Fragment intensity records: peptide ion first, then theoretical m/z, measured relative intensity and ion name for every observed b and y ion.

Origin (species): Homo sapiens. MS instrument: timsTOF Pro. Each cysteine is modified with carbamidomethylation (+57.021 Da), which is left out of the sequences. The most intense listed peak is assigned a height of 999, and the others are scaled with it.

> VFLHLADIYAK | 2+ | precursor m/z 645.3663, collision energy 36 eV
218.15 <745> y_2
247.14 <608> b_2
360.23 <280> b_3
381.21 <523> y_3
494.30 <391> y_4
497.29 <565> b_4
609.32 <650> y_5
610.37 <523> b_5
680.36 <867> y_6
681.41 <439> b_6
793.45 <999> y_7
796.44 <878> b_7
909.52 <380> b_8
930.50 <798> y_8
1043.59 <259> y_9
1072.58 <317> b_9
1143.62 <285> b_10
1190.66 <159> y_10

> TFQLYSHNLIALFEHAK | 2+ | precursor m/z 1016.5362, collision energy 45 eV
249.12 <999> b_2
355.21 <555> y_3
377.18 <464> b_3
484.25 <565> y_4
490.27 <706> b_4
631.32 <868> y_5
653.33 <404> b_5
744.40 <494> y_6
815.44 <222> y_7
877.42 <282> b_7
1104.55 <293> b_9
1217.63 <252> b_10

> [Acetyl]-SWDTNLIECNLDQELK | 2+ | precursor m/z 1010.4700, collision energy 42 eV
316.13 <792> b_2
389.24 <78> y_3
431.16 <999> b_3
517.30 <321> y_4
532.20 <414> b_4
632.33 <606> y_5
646.25 <450> b_5
745.41 <364> y_6
759.33 <899> b_6
859.45 <357> y_7
872.41 <421> b_7
1001.46 <178> b_8
1019.48 <243> y_8
1148.53 <385> y_9
1261.61 <464> y_10
1374.69 <328> y_11
1704.81 <157> y_14

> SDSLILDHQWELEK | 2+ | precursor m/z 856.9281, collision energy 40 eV
290.10 <999> b_3
403.18 <849> b_4
516.27 <674> b_5
518.28 <974> y_4
629.35 <587> b_6
704.36 <512> y_5
744.38 <812> b_7
832.42 <512> y_6
969.48 <612> y_7
1084.51 <575> y_8
1197.59 <849> y_9
1310.67 <125> y_10
1324.62 <275> b_11

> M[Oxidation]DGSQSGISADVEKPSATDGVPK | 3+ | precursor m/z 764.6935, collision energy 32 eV
244.17 <957> y_2
258.14 <151> y_5^2
263.07 <418> b_2
320.09 <381> b_3
400.26 <388> y_4
407.12 <642> b_4
500.28 <369> y_10^2
515.28 <351> y_5
535.18 <581> b_5
614.33 <303> y_12^2
616.33 <333> y_6
622.21 <587> b_6
671.85 <442> y_13^2
679.24 <690> b_7
707.36 <430> y_14^2
750.88 <478> y_15^2
774.40 <151> y_8
792.32 <188> b_8
803.36 <67> b_16^2
807.42 <345> y_16^2
835.93 <999> y_17^2
838.88 <254> b_17^2
871.45 <563> y_9
879.45 <436> y_18^2
943.48 <176> y_19^2
946.91 <351> b_19^2
986.99 <684> y_20^2
999.55 <460> y_10
1015.51 <369> y_21^2
1024.96 <127> b_21^2
1065.42 <164> b_11
1073.02 <121> y_22^2
1128.59 <285> y_11
1164.48 <212> b_12
1227.66 <61> y_12
1293.53 <61> b_13
1342.68 <272> y_13

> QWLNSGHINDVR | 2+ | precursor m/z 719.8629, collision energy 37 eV
274.19 <724> y_2
315.15 <450> b_2
389.21 <560> y_3
428.23 <999> b_3
503.26 <428> y_4
616.34 <988> y_5
753.40 <560> y_6
810.42 <252> y_7
897.45 <494> y_8
1011.50 <241> y_9
1050.51 <549> b_9
1124.58 <439> y_10
1165.54 <252> b_10